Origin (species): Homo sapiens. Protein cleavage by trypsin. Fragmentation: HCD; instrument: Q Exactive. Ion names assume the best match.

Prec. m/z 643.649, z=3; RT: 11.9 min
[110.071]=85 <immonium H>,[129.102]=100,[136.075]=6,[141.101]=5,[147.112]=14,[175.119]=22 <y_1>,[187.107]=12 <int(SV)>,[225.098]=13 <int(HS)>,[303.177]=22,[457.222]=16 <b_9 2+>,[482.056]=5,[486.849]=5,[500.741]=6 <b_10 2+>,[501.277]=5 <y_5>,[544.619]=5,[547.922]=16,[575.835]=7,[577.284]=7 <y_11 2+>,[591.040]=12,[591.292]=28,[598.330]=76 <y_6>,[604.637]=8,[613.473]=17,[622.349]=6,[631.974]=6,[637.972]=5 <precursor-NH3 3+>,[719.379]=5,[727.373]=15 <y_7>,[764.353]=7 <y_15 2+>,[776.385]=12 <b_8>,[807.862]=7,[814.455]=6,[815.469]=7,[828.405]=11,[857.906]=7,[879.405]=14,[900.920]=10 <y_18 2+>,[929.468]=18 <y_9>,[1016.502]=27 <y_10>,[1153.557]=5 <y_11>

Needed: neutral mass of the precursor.
Multiplying (m/z − 1.00728) by 3 gives a neutral mass of 1927.925 Da.

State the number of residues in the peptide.
19 residues in total.

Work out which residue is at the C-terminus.
Arginine [R].

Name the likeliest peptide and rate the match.
#1 KSVSSASEHSTTEPSPAAR	99%

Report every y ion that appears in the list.
y1, y5, y6, y7, y9, y10, y11, y15 and y18.

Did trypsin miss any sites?
1: after K1.